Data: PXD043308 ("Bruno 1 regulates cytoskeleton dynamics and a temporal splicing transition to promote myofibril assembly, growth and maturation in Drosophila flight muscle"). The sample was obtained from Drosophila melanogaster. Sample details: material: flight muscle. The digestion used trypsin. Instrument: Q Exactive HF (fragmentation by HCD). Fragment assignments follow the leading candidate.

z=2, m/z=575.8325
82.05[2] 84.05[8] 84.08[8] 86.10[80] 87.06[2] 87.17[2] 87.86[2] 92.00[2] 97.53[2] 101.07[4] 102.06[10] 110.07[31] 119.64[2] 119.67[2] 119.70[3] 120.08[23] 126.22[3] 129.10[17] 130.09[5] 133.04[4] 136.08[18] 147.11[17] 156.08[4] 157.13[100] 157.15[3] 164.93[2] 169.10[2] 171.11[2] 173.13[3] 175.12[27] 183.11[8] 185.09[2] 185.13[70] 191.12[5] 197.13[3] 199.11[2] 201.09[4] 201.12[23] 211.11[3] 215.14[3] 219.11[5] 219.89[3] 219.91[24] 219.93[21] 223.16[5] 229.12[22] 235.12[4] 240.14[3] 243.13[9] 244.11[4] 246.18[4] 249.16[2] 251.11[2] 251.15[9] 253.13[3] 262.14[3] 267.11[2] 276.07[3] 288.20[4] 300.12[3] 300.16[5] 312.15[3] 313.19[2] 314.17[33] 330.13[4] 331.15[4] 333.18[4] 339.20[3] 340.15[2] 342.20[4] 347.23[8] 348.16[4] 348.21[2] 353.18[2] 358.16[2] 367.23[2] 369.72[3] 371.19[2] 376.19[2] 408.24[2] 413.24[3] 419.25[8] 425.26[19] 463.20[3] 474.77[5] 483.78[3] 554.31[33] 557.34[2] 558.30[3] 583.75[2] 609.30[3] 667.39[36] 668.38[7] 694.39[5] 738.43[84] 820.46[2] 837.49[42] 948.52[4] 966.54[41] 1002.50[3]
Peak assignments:
175.12	y1 +R
288.20	y2 +I
425.26	y3 +H
554.31	y4 +E
667.39	y5 +I
738.43	y6 +A
369.72	y6²⁺
837.49	y7 +V
419.25	y7²⁺
966.54	y8 +E
483.78	y8²⁺
185.13	b2 +AL
314.17	b3 +E
413.24	b4 +V
408.24	y3-NH3
820.46	y7-NH3
948.52	y8-H2O
474.77	y8-H2O²⁺
157.13	a2
171.11	int VA
201.12	int EV-CO
211.11	int EV-H2O
215.14	int LE-CO
223.16	int HI-CO
229.12	int EV
243.13	int LE
251.15	int HI
267.11	int EH
300.16	int EVA
342.20	int LEV
84.05	imm E-H2O
86.10	imm L/I
102.06	imm E
110.07	imm H
Peptide candidates:
- ALEVAIEHIR [very strong, 99%]
Modified residues: none
Formula: C51H87N15O15
Explained intensity: 70%
Species: Drosophila melanogaster
Precursor neutral mass: 1149.650 Da
Stretches of unproven order: A1-L2